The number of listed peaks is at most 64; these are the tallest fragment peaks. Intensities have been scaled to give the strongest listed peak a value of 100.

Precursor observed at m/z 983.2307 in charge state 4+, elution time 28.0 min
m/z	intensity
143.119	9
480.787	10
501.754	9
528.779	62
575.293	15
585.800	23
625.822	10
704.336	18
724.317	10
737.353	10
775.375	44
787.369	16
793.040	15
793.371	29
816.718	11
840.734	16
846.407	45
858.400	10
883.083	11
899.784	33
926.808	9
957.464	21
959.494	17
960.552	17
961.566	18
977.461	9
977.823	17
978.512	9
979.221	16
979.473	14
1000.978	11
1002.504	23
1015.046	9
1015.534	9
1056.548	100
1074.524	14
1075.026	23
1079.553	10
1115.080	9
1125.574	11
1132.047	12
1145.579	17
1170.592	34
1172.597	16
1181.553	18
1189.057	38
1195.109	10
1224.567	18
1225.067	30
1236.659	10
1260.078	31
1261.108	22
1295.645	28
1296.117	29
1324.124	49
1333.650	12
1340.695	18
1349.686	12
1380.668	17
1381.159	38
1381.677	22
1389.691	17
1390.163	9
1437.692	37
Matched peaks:
ion	m/z
y6	575.293
y7	704.336
y8	775.375
y9	846.407
y10	959.494
y11	1056.548
y11++	528.779
y14	1340.695
b9	1002.504
b9++	501.754
b11	1170.592
b11++	585.800
b18++	957.464
b19++	1000.978
b20++	1074.524
b22++	1189.057
b22+++	793.040
b23++	1224.567
b23+++	816.718
b24++	1260.078
b26++	1324.124
b26+++	883.083
b27++	1380.668
b28++	1437.692
b22+++ 13C	793.371
b20++ 13C	1075.026
b23++ 13C	1225.067
b27++ 13C	1381.159
Sequences that fit:
1) ARLPSESFNPAAEGNRSESFNDAAAGLNPLAAENASAGR (90%)
PTMs: none | Error: +6.3 ppm | Matched intensity: 61% | Backbone bonds with an ion: 17 of 38 | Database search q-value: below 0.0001

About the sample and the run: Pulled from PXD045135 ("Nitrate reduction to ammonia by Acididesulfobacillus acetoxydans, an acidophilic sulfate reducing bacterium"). Species of origin: Acididesulfobacillus acetoxydans. The protease here was trypsin. Fragment spectra were generated by HCD and measured on Orbitrap Exploris 480.